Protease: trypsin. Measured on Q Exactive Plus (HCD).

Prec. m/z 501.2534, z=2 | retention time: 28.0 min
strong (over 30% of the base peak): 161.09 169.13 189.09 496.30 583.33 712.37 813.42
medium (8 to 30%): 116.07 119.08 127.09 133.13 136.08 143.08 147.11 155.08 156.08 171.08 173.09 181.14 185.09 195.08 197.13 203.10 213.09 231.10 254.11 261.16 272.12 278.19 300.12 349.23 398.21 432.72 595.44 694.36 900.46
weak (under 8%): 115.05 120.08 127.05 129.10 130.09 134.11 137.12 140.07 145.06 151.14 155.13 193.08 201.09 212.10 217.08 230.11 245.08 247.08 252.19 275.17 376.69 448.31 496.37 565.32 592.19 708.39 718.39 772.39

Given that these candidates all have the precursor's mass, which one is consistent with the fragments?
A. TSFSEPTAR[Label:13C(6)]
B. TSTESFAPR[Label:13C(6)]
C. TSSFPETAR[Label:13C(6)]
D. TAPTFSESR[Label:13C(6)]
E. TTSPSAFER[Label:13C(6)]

The peptide is TSTESFAPR[Label:13C(6)] (B). Count of matched b and y ions: 4 for A, 9 for B, 4 for C, 3 for D and 4 for E.

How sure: 99%
Fragment ions: y1 +R[Label:13C(6)] (181.14); y2 +P (278.19); y3 +A (349.23); y4 +F (496.30); y5 +S (583.33); y6 +E (712.37); y7 +T (813.42); y8 +S (900.46); b2 +TS (189.09); y2-NH3 (261.16); y5-H2O (565.32); y6-H2O (694.36); y7-H2O 2+ (398.21); b2-H2O (171.08); b3-H2O (272.12); a2 (161.09); internal TE-CO (203.10); internal TE-H2O (213.09); internal ES (217.08); internal TE (231.10); imm. F (120.08)